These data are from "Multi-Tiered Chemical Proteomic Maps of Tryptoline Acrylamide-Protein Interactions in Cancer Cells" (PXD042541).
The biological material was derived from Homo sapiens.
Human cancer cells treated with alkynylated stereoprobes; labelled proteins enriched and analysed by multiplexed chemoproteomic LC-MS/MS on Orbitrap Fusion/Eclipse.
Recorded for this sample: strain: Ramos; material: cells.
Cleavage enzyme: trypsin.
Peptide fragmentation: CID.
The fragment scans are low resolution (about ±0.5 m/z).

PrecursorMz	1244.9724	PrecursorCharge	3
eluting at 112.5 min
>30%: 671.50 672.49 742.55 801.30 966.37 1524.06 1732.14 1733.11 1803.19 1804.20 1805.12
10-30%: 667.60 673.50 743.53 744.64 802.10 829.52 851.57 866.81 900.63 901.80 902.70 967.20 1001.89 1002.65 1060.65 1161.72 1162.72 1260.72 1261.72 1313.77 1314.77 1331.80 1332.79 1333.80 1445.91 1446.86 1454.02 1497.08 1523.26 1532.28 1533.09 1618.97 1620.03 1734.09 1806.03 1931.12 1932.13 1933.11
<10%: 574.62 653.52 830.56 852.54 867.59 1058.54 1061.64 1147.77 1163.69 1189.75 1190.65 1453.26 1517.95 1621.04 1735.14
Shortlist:
#1 (+304.21)-VLSSC(+57.02)PQAGEATLLAPSTEAGGGLTC(+57.02)ASAPQGTLR	fairly confident, 90%
PTMs: a TMTpro tag on the N-terminus, carbamidomethylation on C5 and carbamidomethylation on C26 | Calculated monoisotopic mass: 3731.8783 Da | Mass error: +4.6 ppm | Explained intensity: 51% | Backbone bonds with an ion: 14 of 34 | Source protein: DNA-directed RNA polymerase I subunit RPA34 (POLR1G, O15446) | Position in protein: 82-116 | Species: Homo sapiens | Measured neutral mass: 3731.895 Da | Residues whose order the peaks leave open: V1-C5, P6-A8, G9-E10, A11-L13, P16-A20, G23-L24, P30-R35
Interpreted peaks:
574.62	b8 2+ or y5
653.52	y6-H2O
667.60	b10 2+
671.50	y6
672.49	y6 isotope
742.55	y7
743.53	y7 isotope
829.52	y8
830.56	y8 isotope
851.57	b5
852.54	b5 isotope
866.81	b14 2+
900.63	y9
966.37	y20 2+
1001.89	y21 2+
1060.65	y10
1061.64	y10 isotope
1147.77	b8
1161.72	y11
1313.77	y13-H2O
1314.77	y13-NH3
1331.80	y13
1332.79	y13 isotope
1333.80	b10
1445.91	y15
1446.86	y15 isotope
1618.97	b13
1732.14	b14
1733.11	b14 isotope
1803.19	b15
1931.12	y20